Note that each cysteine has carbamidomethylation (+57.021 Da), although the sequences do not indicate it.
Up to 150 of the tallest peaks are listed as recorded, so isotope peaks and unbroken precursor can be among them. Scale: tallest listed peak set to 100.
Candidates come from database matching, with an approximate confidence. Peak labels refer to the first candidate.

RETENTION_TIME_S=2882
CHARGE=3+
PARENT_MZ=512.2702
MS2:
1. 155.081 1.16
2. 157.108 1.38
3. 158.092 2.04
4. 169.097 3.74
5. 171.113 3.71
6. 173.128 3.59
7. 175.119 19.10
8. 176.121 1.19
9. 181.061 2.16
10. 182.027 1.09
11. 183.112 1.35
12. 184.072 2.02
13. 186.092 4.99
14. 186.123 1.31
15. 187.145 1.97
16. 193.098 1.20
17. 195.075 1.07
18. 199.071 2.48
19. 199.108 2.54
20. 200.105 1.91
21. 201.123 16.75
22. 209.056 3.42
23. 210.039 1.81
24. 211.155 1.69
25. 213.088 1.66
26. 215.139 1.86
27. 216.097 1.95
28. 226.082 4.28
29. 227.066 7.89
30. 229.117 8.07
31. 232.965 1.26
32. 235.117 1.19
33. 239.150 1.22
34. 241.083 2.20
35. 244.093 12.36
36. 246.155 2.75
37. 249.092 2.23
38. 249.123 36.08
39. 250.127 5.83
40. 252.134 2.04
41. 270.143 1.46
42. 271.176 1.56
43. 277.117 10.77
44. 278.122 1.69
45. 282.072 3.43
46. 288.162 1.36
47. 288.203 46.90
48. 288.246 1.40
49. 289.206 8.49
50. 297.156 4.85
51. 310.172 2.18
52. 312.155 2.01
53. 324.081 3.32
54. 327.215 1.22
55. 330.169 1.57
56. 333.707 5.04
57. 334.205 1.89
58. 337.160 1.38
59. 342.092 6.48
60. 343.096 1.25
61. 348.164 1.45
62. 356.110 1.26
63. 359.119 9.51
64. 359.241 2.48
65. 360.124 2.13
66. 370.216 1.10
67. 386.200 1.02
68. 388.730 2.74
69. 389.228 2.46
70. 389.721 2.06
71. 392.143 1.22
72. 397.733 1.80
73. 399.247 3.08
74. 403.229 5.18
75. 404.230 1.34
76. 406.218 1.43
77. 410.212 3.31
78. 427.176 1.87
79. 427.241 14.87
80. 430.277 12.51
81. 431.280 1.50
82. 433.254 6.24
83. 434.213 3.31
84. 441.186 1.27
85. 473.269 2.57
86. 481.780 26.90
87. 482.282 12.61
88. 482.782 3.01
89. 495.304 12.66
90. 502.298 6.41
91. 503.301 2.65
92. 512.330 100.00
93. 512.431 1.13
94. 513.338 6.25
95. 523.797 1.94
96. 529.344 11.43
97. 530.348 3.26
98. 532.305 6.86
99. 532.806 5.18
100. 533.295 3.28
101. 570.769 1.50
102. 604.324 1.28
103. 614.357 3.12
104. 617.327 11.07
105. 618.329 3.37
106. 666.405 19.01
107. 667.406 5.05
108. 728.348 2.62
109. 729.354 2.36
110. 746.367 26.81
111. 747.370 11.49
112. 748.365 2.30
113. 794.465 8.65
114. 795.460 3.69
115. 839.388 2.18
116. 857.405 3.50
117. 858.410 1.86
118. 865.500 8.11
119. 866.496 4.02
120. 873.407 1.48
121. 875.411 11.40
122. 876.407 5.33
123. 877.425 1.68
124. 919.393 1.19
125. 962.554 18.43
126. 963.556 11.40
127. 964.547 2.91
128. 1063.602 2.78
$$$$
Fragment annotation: 175.119: y1 +R, 246.155: y2 +A, 359.241: y3 +L, 430.277: y4 +A, 529.344: y5 +V, 666.405: y6 +H, 333.707: y6(2+), 794.465: y7 +Q, 397.733: y7(2+), 865.500: y8 +A, 433.254: y8(2+), 962.554: y9 +P, 481.780: y9(2+), 1063.602: y10 +T, 532.305: y10(2+), 244.093: b2 +DQ, 359.119: b3 +D, 157.108: y1-H2O, 158.092: y1-NH3, 473.269: y9-NH3(2+), 226.082: b2-H2O, 227.066: b2-NH3, 342.092: b3-NH3, 216.097: a2, 252.134: TPA-H2O internal, 270.143: TPA internal, 297.156: PAQ internal, 337.160: AQH internal, 434.213: PAQH internal, 604.324: PAQHVA internal, 176.121: y1 isotope, 343.096: b3-NH3 isotope, 360.124: b3 isotope, 431.280: y4 isotope, 482.282: y9(2+) isotope, 482.782: y9(2+) 2nd isotope, 530.348: y5 isotope, 532.806: y10(2+) isotope, 667.406: y6 isotope, 866.496: y8 isotope, 963.556: y9 isotope
Candidate: DQDITPAQHVALAR - confident
Mods: none
Chemical formula: C65H107N21O22
Precursor mass error: -0.8 ppm
Explained intensity: 35%
Bonds covered: 12 of 13
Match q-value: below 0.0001
Source protein: Taurine dioxygenase, 2-oxoglutarate-dependent (tauD, Q1LAZ4)
Taxon: Cupriavidus metallidurans
Stretches of unproven order: D1-Q2
Probable co-eluting peptide: FEEDVDIR (2+), giving 277.117: b2, 288.203: y2, 403.229: y3, 502.298: y4, 617.327: y5, 746.367: y6, 875.411: y7

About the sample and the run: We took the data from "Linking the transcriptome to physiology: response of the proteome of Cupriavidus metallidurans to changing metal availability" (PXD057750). The biological material was derived from Cupriavidus metallidurans CH34. Recorded for this sample: medium: Tris-buffered mineral salt medium with sodium gluconate. Proteolysis: trypsin. Peptides were fragmented with HCD and the spectra were recorded on Orbitrap Exploris 480.